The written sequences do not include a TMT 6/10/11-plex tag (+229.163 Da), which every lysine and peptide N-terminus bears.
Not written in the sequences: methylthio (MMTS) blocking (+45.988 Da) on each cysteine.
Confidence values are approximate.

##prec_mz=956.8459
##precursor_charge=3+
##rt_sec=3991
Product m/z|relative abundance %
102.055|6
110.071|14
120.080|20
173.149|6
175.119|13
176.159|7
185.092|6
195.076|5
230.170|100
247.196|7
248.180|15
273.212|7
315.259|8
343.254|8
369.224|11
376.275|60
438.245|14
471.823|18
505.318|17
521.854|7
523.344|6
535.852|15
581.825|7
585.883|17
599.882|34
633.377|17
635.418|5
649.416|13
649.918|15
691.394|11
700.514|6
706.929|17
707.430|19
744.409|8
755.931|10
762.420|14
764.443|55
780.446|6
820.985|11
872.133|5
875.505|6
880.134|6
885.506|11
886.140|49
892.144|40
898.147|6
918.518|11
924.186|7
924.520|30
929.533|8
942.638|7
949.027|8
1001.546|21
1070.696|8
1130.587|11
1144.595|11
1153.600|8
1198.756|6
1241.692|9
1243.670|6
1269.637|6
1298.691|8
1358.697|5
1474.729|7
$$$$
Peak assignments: 376.28 y1; 505.32 y2; 633.38 y3; 762.42 y4; 875.51 y5; 343.25 b1; 700.51 b2; 942.64 b4; 471.82 b4^2; 1070.70 b5; 535.85 b5^2; 1198.76 b6; 599.88 b6^2; 649.42 b7^2; 706.93 b8^2; 764.44 b9^2; 820.99 b10^2; 885.51 b11^2; 744.41 y4-18; 1001.55 y7-98; 1130.59 y8-98; 1243.67 y9-98; 1358.70 y10-98; 755.93 b9-17^2; 315.26 a1; 924.19 p-98^3; 102.06 imm E; 230.17 intact tag; 649.92 b7^2+i; 707.43 b8^2+i
Suggested sequence: IKLEQQVDDLEGS[+79.9663]LEQEK, confident
PTMs: phosphorylation on S13
Calculated monoisotopic mass: 2867.5138 Da
Precursor error: +0.7 ppm
Intensity explained: 58%
Cleavages seen: 15 of 17
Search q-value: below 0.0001
Measured neutral mass: 2867.516 Da

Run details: Organism(s): Mus musculus. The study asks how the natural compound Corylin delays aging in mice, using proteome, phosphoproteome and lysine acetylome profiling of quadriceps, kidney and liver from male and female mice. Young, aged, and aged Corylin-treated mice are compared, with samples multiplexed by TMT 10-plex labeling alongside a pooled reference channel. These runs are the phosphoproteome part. Sample details: strain: C57BL/6J; material: quadriceps muscle; extract: TiO2 phosphopeptide enrichment (acetyl-lysine flow-through); sex: female; mixed groups: young, aged, aged + Corylin, pooled reference. Proteins were proteolysed with trypsin. Data acquired on Orbitrap Fusion Lumos.